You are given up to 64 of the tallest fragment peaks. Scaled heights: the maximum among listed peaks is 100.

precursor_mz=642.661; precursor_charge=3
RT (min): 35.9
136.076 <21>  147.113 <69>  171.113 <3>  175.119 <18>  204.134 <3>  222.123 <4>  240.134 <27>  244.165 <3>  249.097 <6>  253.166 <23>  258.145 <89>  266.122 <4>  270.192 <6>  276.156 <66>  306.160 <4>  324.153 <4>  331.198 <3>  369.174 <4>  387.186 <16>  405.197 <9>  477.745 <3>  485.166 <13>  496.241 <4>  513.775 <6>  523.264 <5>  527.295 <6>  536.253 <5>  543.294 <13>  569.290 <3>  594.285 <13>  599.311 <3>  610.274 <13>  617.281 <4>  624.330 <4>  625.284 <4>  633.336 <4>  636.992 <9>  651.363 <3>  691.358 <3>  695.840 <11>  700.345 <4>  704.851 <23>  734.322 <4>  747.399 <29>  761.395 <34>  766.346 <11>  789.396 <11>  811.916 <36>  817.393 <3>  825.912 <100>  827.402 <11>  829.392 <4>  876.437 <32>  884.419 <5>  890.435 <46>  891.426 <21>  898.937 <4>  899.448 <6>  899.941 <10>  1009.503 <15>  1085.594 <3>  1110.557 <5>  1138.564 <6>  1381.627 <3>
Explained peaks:
y1 147.113
y2 276.156
y3 405.197
y7 789.396
y13 2+ 700.345
b2 270.192
b4 527.295
b7 827.402
b8 884.419
b10 2+ 569.290
b13 2+ 704.851
b14 2+ 761.395
b15 2+ 825.912
b16 2+ 890.435
y2-H2O 258.145
y3-H2O 387.186
b2-NH3 253.166
b13-H2O 2+ 695.840
b15-NH3 2+ 817.393
p-NH3 3+ 636.992
Likeliest peptide: IRQEDGQGPRPSSIEEK, probability 99%
Modifications: none | Share of listed intensity explained: 58% | Bond coverage: 9 of 16 | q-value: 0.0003 | Source protein: Caskin-1 (Caskin1, Q6P9K8) | Residues whose order the peaks leave open: I1-R2, Q3-E4, D5-Q7, P9-R10, P11-S13

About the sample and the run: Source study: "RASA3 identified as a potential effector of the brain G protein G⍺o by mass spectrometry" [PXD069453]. Source species: Mus musculus. Whole brain lysate pretreated with GDP or GTPγS; anti-Gαo or control IgG crosslinked-bead IP; short SDS-PAGE gel plug, in-gel trypsin digestion; nanoACQUITY UPLC C18, Q Exactive Plus DDA HCD. Recorded for this sample: material: whole brain lysate immunoprecipitate; treatment: control IgG IP; extract: gel plug in-gel tryptic digest. The protease here was trypsin. These spectra were measured on Q Exactive Plus.